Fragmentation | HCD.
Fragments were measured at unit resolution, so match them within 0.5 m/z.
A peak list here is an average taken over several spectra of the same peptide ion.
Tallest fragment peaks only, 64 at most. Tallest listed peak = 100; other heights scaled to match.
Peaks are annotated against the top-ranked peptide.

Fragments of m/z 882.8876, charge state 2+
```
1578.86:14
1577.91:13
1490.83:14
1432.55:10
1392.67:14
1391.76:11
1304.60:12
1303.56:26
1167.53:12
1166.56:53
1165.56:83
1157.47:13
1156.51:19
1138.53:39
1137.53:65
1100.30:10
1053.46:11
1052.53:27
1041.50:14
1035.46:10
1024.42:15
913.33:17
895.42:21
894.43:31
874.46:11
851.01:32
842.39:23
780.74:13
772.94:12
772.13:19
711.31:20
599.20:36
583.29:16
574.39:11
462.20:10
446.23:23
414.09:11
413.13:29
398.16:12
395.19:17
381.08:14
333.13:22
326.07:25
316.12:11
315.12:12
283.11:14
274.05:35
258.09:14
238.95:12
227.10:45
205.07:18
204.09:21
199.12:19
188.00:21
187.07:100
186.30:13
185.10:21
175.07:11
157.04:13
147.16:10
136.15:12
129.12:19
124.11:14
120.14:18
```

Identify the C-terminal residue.
Lysine, K.

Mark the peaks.
mz,ion
187.07,b(2)-H2O or y(2)-NH3
1303.56,y(11)
446.23,y(4)
842.39,y(7)
333.13,b(3) or y(3)
204.09,y(2)
711.31,y(6)
1156.51,y(10)
129.12,y(1)-H2O
205.07,b(2)
120.14,immonium F
913.33,y(8)
583.29,y(5)
1024.42,y(9)-NH3
1041.50,y(9)
780.74,y(13)²⁺
1157.47,y(10)+i
315.12,b(3)-H2O or y(3)-H2O
1304.60,y(11)+i
1432.55,b(12) or y(12)
147.16,y(1)
462.20,b(4)

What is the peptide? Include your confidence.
{"GM[Oxidation]QEFDQAMQHLEGK": "99%"}

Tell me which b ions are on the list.
b2 and b4.